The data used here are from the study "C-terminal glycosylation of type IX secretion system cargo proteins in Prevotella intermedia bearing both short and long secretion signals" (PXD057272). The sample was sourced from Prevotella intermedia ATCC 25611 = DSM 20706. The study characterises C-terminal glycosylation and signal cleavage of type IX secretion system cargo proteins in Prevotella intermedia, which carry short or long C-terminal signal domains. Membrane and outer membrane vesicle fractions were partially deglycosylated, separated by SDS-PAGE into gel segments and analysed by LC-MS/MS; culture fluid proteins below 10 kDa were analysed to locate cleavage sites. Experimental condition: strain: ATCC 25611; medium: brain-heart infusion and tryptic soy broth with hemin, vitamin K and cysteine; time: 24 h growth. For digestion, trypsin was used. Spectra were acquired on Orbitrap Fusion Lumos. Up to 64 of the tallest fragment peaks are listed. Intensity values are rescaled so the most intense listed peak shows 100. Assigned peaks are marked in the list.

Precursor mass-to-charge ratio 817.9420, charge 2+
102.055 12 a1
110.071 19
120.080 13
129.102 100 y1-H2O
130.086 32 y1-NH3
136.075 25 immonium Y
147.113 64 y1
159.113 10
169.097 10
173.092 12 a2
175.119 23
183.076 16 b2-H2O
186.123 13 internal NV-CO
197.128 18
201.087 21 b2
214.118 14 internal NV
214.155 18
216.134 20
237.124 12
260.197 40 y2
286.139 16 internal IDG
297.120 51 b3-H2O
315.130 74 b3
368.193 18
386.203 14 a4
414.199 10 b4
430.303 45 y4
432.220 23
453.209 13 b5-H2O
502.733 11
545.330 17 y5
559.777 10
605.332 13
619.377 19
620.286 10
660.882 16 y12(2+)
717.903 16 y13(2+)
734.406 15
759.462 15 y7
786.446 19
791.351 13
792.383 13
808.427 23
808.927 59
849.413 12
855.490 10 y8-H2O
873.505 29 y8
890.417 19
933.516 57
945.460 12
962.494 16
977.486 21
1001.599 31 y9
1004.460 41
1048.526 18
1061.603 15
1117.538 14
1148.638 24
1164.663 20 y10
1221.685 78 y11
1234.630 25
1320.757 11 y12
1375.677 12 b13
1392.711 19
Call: EANVGYKNTIDGLIK - very high
Mods: none
Molecular formula: C72H119N19O24
Matched intensity: 55%
Observed mass: 1633.869 Da
Order taken from the database: E1-A2, T9-I10, G12-L13
Probable co-eluting peptide: TYAHFNGVNLVSVANENGVTSKK, charge 3, m/z 817.09; its peaks: y6 619.377, b5 620.286, b7 791.351, b8 890.417, b9 1004.460, b10 1117.538